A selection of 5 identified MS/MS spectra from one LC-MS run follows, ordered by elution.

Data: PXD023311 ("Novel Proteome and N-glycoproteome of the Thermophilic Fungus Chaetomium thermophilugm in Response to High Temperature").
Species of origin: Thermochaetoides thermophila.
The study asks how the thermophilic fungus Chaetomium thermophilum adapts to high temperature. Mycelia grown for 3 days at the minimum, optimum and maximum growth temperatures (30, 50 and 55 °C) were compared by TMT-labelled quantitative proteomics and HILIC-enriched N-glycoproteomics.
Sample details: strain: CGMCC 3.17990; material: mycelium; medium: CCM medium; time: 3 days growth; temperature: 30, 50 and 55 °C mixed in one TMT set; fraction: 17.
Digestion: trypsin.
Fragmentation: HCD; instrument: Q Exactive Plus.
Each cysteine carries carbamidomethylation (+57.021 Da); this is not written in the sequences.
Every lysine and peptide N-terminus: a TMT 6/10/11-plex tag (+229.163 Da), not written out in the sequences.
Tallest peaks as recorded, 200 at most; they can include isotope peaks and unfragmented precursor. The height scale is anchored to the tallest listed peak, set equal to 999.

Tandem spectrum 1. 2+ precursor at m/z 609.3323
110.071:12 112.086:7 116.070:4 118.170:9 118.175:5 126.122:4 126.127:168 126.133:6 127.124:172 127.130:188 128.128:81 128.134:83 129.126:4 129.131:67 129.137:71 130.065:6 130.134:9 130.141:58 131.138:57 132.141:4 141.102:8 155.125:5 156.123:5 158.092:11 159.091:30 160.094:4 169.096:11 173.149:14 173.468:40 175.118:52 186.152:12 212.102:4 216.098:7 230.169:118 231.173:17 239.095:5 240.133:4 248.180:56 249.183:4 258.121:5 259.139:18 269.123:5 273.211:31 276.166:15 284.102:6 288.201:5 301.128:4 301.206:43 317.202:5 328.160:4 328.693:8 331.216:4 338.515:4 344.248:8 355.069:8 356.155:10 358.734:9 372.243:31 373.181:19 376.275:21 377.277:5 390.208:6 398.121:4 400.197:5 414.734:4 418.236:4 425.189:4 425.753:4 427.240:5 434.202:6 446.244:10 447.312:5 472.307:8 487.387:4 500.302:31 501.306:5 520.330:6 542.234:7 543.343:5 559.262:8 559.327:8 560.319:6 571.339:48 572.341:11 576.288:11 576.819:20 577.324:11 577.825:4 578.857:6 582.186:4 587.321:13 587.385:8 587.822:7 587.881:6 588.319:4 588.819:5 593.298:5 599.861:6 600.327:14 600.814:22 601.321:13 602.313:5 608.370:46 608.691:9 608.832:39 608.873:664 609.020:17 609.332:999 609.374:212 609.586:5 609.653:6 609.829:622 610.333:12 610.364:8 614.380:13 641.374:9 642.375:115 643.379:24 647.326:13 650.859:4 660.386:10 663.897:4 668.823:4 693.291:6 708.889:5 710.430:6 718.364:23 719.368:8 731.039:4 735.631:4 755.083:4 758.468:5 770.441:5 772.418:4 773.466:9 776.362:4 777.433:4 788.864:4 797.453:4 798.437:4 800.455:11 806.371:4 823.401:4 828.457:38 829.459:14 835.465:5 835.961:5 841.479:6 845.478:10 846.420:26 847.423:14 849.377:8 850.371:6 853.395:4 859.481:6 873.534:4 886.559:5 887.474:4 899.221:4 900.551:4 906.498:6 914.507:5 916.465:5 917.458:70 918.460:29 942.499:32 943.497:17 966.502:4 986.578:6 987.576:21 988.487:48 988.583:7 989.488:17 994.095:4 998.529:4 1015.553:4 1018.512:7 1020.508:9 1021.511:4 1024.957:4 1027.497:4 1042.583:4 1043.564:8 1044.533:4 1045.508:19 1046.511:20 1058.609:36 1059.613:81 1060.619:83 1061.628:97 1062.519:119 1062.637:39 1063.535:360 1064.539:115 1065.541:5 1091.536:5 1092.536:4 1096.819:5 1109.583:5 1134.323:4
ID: AAQAAWNTR
ID confidence: near certain
Elemental formula: C50[13C]4H85N16[15N]O15
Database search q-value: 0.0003
Protein: DUF1348-domain-containing protein (CTHT_0014350, G0S1P6)
Taxon: Chaetomium thermophilum
What each peak is: 175.12 is y1; 276.17 is y2; 390.21 is y3; 576.29 is y4; 647.33 is y5; 718.36 is y6; 846.42 is y7; 917.46 is y8; 301.21 is b1; 372.24 is b2; 500.30 is b3; 571.34 is b4; 642.38 is b5; 828.46 is b6; 942.50 is b7; 158.09 is y1-NH3; 259.14 is y2-NH3; 373.18 is y3-NH3; 559.26 is y4-NH3; 273.21 is a1; 344.25 is a2; 472.31 is a3; 543.34 is a4; 614.38 is a5; 800.46 is a6; 914.51 is a7; 600.33 is p-H2O++; 600.81 is p-NH3++; 609.33 is p++; 112.09 is immonium R-NH3; 159.09 is immonium W; 230.17 is intact tag; 126.12 is reporter ion; 126.13 is reporter ion; 126.13 is reporter ion; 127.12 is reporter ion; 127.13 is reporter ion; 128.13 is reporter ion; 128.13 is reporter ion; 129.13 is reporter ion; 129.13 is reporter ion; 129.14 is reporter ion; 130.13 is reporter ion; 130.14 is reporter ion; 131.14 is reporter ion; 132.14 is reporter ion iso1; 160.09 is immonium W iso1; 231.17 is intact tag iso1; 501.31 is b3 iso1; 572.34 is b4 iso1; 601.32 is p-NH3++ iso1; 643.38 is b5 iso1; 719.37 is y6 iso1; 829.46 is b6 iso1; 847.42 is y7 iso1; 918.46 is y8 iso1; 943.50 is b7 iso1

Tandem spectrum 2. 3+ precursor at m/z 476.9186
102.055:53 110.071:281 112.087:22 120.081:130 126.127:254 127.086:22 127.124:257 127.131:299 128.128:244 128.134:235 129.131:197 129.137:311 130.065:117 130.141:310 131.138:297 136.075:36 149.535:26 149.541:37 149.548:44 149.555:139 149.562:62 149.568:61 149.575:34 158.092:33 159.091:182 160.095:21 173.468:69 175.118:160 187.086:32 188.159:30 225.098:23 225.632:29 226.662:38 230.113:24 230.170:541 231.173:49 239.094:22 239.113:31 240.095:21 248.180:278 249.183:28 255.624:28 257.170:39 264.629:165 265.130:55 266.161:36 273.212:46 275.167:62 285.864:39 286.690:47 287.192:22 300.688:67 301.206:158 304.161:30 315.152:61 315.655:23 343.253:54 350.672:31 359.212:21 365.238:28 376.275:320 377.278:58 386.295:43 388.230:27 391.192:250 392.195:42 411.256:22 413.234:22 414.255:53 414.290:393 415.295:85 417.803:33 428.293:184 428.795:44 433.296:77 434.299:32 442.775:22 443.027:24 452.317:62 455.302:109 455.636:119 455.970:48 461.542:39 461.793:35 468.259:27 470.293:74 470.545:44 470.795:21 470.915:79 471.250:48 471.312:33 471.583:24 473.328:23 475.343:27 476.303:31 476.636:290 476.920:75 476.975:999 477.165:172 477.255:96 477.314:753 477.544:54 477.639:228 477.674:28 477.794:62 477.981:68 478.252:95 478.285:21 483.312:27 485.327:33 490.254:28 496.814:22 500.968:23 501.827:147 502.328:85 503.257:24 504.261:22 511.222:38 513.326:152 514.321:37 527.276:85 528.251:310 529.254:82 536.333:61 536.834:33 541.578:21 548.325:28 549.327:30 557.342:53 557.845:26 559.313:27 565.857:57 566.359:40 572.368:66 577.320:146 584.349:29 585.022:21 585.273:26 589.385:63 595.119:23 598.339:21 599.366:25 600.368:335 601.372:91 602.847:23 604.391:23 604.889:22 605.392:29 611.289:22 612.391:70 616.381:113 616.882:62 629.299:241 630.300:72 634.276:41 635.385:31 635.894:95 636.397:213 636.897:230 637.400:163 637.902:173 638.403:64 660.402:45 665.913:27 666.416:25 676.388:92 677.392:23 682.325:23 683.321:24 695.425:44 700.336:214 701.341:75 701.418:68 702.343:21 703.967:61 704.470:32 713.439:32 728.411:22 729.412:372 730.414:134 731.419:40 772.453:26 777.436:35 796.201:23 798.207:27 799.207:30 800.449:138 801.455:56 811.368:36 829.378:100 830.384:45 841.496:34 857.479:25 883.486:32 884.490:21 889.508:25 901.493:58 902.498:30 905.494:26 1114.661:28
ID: ALWEATHSER
ID confidence: near certain
Elemental formula: C60[13C]4H98N17[15N]O19
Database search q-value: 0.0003
Protein: Sterol 3-beta-glucosyltransferase (CTHT_0049260, G0SB85)
Taxon: Chaetomium thermophilum
What each peak is: 175.12 is y1; 304.16 is y2; 391.19 is y3; 528.25 is y4; 264.63 is y4++; 629.30 is y5; 315.15 is y5++; 700.34 is y6; 350.67 is y6++; 829.38 is y7; 301.21 is b1; 414.29 is b2; 600.37 is b3; 729.41 is b4; 800.45 is b5; 901.49 is b6; 158.09 is y1-NH3; 511.22 is y4-NH3; 255.62 is y4-H2O++; 611.29 is y5-H2O; 682.33 is y6-H2O; 811.37 is y7-H2O; 883.49 is b6-H2O; 273.21 is a1; 386.30 is a2; 701.42 is a4; 772.45 is a5; 470.92 is p-H2O+++; 476.92 is p+++; 225.10 is HS internal; 239.11 is TH internal; 102.06 is immonium E; 110.07 is immonium H; 112.09 is immonium R-NH3; 159.09 is immonium W; 230.17 is intact tag; 126.13 is reporter ion; 127.12 is reporter ion; 127.13 is reporter ion; 128.13 is reporter ion; 128.13 is reporter ion; 129.13 is reporter ion; 129.14 is reporter ion; 130.14 is reporter ion; 131.14 is reporter ion; 160.10 is immonium W iso1; 231.17 is intact tag iso1; 265.13 is y4++ iso1; 315.66 is y5++ iso1; 392.20 is y3 iso1; 415.30 is b2 iso1; 471.25 is p-H2O+++ iso1; 471.58 is p-H2O+++ iso2; 477.26 is p+++ iso1; 529.25 is y4 iso1; 601.37 is b3 iso1; 630.30 is y5 iso1; 701.34 is y6 iso1; 702.34 is y6 iso2; 730.41 is b4 iso1; 731.42 is b4 iso2; 801.46 is b5 iso1; 830.38 is y7 iso1; 884.49 is b6-H2O iso1; 902.50 is b6 iso1

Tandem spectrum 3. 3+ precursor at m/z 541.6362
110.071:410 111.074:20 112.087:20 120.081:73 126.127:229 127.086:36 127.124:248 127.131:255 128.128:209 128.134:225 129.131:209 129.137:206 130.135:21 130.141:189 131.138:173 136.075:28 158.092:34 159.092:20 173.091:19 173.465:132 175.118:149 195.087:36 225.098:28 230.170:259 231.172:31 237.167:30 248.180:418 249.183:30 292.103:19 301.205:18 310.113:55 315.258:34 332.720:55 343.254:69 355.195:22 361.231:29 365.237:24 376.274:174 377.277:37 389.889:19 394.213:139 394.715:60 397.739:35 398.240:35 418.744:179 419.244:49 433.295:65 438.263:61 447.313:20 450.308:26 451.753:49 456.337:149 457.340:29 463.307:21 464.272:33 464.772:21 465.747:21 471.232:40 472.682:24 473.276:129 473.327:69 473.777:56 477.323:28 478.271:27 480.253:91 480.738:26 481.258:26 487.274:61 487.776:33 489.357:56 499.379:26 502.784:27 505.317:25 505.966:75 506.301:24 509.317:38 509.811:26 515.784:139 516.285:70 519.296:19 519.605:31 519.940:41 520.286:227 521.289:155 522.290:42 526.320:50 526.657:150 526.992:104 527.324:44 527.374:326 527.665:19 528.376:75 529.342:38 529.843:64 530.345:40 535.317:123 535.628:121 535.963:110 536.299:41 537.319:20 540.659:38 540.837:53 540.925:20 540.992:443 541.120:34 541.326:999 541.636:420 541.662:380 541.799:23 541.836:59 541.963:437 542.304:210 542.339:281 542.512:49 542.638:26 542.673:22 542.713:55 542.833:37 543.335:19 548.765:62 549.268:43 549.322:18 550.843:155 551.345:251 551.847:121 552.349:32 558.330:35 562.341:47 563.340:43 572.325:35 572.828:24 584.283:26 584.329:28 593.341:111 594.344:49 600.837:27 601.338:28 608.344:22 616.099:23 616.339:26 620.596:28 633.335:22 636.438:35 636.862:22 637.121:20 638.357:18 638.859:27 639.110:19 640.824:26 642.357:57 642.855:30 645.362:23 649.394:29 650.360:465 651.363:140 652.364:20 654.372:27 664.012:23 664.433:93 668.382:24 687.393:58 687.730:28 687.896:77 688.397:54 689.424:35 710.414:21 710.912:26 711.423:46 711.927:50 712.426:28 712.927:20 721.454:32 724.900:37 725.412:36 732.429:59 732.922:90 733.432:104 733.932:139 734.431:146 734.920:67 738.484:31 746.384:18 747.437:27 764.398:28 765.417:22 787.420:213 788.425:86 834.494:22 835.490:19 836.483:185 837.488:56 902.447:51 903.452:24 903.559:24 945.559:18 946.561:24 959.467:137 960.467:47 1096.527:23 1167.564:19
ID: ILAHGDHGLGTFR
ID confidence: near certain
Elemental formula: C70[13C]4H116N21[15N]O19
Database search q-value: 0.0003
Protein: Alpha-acetolactate decarboxylase (CTHT_0019020, G0S2Z2)
Taxon: Chaetomium thermophilum
What each peak is: 175.12 is y1; 480.25 is y4; 593.34 is y5; 650.36 is y6; 787.42 is y7; 394.21 is y7++; 902.45 is y8; 959.47 is y9; 1096.53 is y10; 548.77 is y10++; 1167.56 is y11; 584.28 is y11++; 640.82 is y12++; 343.25 is b1; 456.34 is b2; 527.37 is b3; 664.43 is b4; 332.72 is b4++; 721.45 is b5; 361.23 is b5++; 836.48 is b6; 418.74 is b6++; 487.27 is b7++; 515.78 is b8++; 572.33 is b9++; 600.84 is b10++; 724.90 is b12++; 158.09 is y1-NH3; 633.34 is y6-NH3; 471.23 is y9-H2O++; 478.27 is b7-H2O++; 642.36 is b11-H2O++; 315.26 is a1; 499.38 is a3; 636.44 is a4; 535.63 is p-H2O+++; 541.64 is p+++; 195.09 is HG internal; 310.11 is HGD internal; 110.07 is immonium H; 112.09 is immonium R-NH3; 120.08 is immonium F; 230.17 is intact tag; 126.13 is reporter ion; 127.12 is reporter ion; 127.13 is reporter ion; 128.13 is reporter ion; 128.13 is reporter ion; 129.13 is reporter ion; 129.14 is reporter ion; 130.14 is reporter ion; 130.14 is reporter ion; 131.14 is reporter ion; 111.07 is immonium H iso1; 231.17 is intact tag iso1; 394.72 is y7++ iso1; 419.24 is b6++ iso1; 457.34 is b2 iso1; 481.26 is y4 iso1; 487.78 is b7++ iso1; 516.29 is b8++ iso1; 528.38 is b3 iso1; 535.96 is p-H2O+++ iso1; 536.30 is p-H2O+++ iso2; 549.27 is y10++ iso1; 572.83 is b9++ iso1; 594.34 is y5 iso1; 601.34 is b10++ iso1; 642.86 is b11-H2O++ iso1; 651.36 is y6 iso1; 652.36 is y6 iso2; 788.43 is y7 iso1; 837.49 is b6 iso1; 903.45 is y8 iso1; 960.47 is y9 iso1

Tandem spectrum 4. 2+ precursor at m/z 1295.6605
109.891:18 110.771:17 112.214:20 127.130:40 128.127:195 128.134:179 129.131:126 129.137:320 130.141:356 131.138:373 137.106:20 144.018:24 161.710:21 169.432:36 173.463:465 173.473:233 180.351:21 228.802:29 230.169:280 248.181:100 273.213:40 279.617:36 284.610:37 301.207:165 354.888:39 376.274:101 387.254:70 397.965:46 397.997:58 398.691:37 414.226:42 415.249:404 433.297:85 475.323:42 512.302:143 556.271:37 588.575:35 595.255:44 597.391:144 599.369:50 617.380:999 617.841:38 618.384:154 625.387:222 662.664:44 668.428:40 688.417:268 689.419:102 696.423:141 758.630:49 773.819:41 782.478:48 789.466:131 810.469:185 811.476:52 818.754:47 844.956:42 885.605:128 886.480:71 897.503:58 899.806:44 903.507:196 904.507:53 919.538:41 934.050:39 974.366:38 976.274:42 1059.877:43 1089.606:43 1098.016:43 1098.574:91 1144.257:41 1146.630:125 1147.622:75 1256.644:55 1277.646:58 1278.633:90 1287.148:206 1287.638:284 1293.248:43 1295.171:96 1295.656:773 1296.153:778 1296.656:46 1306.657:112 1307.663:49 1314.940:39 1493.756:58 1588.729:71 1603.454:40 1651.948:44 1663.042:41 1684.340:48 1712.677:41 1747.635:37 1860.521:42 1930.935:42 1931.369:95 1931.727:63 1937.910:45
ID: ANPIANSSNWCGSVNTAPSGK
ID confidence: near certain
Elemental formula: C104[13C]8H178N30[15N]2O36S
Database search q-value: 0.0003
Protein: Uncharacterized protein (CTHT_0046820, G0S9R2)
Taxon: Chaetomium thermophilum
What each peak is: 376.27 is y1; 433.30 is y2; 617.38 is y4; 688.42 is y5; 789.47 is y6; 903.51 is y7; 1089.61 is y9; 1146.63 is y10; 1306.66 is y11; 301.21 is b1; 415.25 is b2; 512.30 is b3; 625.39 is b4; 696.42 is b5; 810.47 is b6; 897.50 is b7; 1098.57 is b9; 1588.73 is b13; 599.37 is y4-H2O; 886.48 is y7-NH3; 273.21 is a1; 387.25 is a2; 597.39 is a4; 668.43 is a5; 1287.15 is p-NH3++; 1295.66 is p++; 230.17 is intact tag; 127.13 is reporter ion; 128.13 is reporter ion; 128.13 is reporter ion; 129.13 is reporter ion; 129.14 is reporter ion; 130.14 is reporter ion; 131.14 is reporter ion; 618.38 is y4 iso1; 689.42 is y5 iso1; 811.48 is b6 iso1; 904.51 is y7 iso1; 1296.15 is p++ iso1; 1296.66 is p++ iso2; 1307.66 is y11 iso1

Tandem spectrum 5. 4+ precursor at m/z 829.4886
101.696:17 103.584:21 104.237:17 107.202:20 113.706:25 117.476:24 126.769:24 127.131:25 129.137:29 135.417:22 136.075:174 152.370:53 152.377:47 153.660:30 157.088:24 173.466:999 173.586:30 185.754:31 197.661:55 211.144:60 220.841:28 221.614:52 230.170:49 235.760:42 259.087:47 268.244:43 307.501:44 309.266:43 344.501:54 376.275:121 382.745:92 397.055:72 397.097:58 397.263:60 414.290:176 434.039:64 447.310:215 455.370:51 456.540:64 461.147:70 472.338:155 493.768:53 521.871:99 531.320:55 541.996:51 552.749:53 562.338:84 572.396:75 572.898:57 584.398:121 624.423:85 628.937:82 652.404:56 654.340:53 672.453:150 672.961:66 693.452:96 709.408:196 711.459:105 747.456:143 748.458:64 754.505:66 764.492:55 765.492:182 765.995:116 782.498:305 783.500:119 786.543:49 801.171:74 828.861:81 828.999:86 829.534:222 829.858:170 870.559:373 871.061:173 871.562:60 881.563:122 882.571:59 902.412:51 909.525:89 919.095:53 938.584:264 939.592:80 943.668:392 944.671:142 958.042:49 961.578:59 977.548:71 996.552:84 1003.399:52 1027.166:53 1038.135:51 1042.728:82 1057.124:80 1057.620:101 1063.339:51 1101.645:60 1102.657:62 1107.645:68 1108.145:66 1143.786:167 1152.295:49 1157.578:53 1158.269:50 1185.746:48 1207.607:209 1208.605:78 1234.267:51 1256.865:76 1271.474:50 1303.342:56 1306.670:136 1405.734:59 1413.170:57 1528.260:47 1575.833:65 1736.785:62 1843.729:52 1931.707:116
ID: AIPLSAVGYTGDSNPLWSITVPLKK
ID confidence: near certain
Elemental formula: C146[13C]12H255N32[15N]3O41
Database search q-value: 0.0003
Protein: Glucoamylase (CTHT_0002240, G0RZA2)
Taxon: Chaetomium thermophilum
What each peak is: 376.28 is y1; 943.67 is y4; 472.34 is y4++; 1042.73 is y5; 521.87 is y5++; 1143.79 is y6; 572.40 is y6++; 1256.87 is y7; 628.94 is y7++; 672.45 is y8++; 765.49 is y9++; 870.56 is y11++; 1057.12 is y15++; 1107.65 is y16++; 414.29 is b2; 624.42 is b4; 711.46 is b5; 782.50 is b6; 881.56 is b7; 938.58 is b8; 1101.65 is b9; 693.45 is b5-H2O; 764.49 is b6-H2O; 754.51 is a6; 136.08 is immonium Y; 230.17 is intact tag; 127.13 is reporter ion; 129.14 is reporter ion; 572.90 is y6++ iso1; 672.96 is y8++ iso1; 766.00 is y9++ iso1; 783.50 is b6 iso1; 871.06 is y11++ iso1; 871.56 is y11++ iso2; 882.57 is b7 iso1; 939.59 is b8 iso1; 944.67 is y4 iso1; 1057.62 is y15++ iso1; 1102.66 is b9 iso1; 1108.15 is y16++ iso1